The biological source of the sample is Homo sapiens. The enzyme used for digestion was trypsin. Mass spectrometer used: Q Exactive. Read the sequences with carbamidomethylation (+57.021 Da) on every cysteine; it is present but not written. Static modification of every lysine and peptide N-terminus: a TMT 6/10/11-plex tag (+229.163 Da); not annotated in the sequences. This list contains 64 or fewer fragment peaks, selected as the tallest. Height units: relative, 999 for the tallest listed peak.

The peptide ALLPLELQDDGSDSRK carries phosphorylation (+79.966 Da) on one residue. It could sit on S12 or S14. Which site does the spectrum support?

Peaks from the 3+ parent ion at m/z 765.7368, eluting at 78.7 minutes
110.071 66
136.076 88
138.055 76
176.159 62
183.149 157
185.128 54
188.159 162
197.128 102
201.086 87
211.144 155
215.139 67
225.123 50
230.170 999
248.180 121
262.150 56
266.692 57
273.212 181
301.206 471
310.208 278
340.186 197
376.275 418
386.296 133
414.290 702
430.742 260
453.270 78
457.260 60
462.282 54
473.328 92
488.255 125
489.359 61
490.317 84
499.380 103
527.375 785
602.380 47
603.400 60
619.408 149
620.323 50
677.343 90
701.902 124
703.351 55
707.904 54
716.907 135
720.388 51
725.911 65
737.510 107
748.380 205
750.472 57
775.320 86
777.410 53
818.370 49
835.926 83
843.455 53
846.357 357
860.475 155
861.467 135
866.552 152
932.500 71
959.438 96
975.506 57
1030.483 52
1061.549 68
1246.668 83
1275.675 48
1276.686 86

On the basis of y3++ at 310.208 and y3 at 619.408, the site that fits is S12, not S14. The modification is assigned to S12: ALLPLELQDDGS[Phospho]DSRK.

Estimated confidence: secure, 99%
Fragment matches:
intact tag	230.170
b3	527.375
b2	414.290
b1	301.206
y1	376.275
y3++	310.208
y6-H3PO4++	430.742
int PLE	340.186
a1	273.212
int LP-CO	183.149
int LP	211.144
y6-H3PO4	860.475
b6	866.552
y3	619.408
a2	386.296
y7-H3PO4++	488.255
b5	737.510
a3	499.380
y13-H3PO4++	835.926
int LPLE	453.270
y2++	266.692
y7-H3PO4	975.506
y3-NH3	602.380